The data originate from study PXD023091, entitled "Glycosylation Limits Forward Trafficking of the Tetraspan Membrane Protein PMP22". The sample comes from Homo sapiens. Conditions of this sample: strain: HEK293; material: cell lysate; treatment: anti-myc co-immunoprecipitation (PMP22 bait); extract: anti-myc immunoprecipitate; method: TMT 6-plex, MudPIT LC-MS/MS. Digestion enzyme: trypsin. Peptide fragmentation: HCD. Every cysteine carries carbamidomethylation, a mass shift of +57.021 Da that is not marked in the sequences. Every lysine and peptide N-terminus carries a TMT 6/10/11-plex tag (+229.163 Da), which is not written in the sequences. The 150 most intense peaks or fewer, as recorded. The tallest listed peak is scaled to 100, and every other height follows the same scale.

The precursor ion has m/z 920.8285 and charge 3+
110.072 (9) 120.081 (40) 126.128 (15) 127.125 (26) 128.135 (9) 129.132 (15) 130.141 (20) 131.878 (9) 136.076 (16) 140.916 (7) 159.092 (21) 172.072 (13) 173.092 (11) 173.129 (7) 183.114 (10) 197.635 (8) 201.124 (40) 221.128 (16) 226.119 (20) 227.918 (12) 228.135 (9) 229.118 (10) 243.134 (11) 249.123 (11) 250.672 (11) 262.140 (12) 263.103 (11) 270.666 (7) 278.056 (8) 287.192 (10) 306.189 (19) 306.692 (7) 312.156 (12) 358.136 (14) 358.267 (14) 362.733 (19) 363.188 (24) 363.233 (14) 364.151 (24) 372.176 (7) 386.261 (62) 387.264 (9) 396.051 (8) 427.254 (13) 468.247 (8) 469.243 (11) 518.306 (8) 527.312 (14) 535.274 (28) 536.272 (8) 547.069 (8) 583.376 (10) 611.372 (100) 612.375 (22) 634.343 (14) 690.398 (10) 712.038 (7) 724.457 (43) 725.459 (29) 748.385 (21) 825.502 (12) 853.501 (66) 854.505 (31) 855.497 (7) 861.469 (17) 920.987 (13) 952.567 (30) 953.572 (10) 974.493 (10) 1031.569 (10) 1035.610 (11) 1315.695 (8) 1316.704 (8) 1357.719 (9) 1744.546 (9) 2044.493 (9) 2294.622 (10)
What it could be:
- GVPQIEVTFDIDANGILSVTATDR (confidence 90%)
PTMs: only the fixed ones; Chemical formula: C118[13C]4H199N30[15N]O41; Mass error: +3.3 ppm; Explained intensity: 49%; Protein match: Heat shock 70 kDa protein 6 (HSPA6, P17066); Protein's organism: Homo sapiens; Order taken from the database: P3-Q4, T8-R24
Annotation:
- 287.192: b1 +G
- 386.261: b2 +V
- 611.372: b4 +PQ
- 724.457: b5 +I
- 853.501: b6 +E
- 952.567: b7 +V
- 1035.610: b8-H2O
- 358.267: a2
- 583.376: a4
- 825.502: a6
- 358.136: int(DANG)
- 364.151: int(TFD)
- 468.247: int(PQIE)
- 120.081: imm. F
- 126.128: tag reporter
- 127.125: tag reporter
- 128.135: tag reporter
- 129.132: tag reporter
- 130.141: tag reporter
- 387.264: b2 M+1
- 612.375: b4 M+1
- 725.459: b5 M+1
- 854.505: b6 M+1
- 953.572: b7 M+1